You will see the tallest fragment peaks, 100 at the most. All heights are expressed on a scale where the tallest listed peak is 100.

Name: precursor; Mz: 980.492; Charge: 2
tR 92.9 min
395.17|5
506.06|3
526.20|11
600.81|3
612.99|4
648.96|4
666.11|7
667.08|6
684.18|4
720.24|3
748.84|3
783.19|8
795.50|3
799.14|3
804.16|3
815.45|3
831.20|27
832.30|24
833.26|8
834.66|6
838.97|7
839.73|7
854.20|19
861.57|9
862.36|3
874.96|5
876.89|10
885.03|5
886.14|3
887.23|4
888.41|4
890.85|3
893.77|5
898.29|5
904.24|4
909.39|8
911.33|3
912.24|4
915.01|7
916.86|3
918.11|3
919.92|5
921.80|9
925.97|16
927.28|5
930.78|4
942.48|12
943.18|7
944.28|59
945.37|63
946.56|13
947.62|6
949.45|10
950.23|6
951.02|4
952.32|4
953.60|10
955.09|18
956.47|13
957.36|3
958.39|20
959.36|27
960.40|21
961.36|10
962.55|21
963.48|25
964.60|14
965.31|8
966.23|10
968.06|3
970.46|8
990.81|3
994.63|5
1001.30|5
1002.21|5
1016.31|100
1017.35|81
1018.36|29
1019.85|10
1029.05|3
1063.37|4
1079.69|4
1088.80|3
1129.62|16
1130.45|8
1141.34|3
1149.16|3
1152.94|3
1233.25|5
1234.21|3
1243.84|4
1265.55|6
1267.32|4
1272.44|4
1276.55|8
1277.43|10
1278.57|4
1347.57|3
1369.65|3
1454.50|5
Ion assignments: b(4)+ (395.17), y(4)+ (506.06), b(5)+ (526.20), b(7)-H2O+ (666.11), b(7)+ (684.18), y(14)++ (783.19), b(8)+ (831.20), b(9)-NH3+ (927.28), b(9)+ (944.28), y(8)+ (959.36), y(8)+ M+1 (960.40), b(10)+ (1001.30), y(9)+ (1016.31), y(9)+ M+1 (1017.35), y(10)+ (1129.62), y(10)+ M+1 (1130.45), y(11)+ (1276.55), y(12)+ (1347.57), b(14)+ (1454.50)
Interpretation: (pyro)-QLAVMSAFLGPDQLETEK
Match probability: 0.99
Mods: cyclisation to pyroglutamate on the N-terminus; Chemical formula: C87H138N20O29S; Theoretical neutral mass: 1958.9659 Da; Intensity explained: 39%; Neutral mass: 1958.969 Da; Order taken from the database: Q1-V4, P11-L14, E15-K18

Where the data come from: Digestion of the proteins employed trypsin. MS2 fragmentation method: CID. The fragment scans are low resolution (about ±0.5 m/z).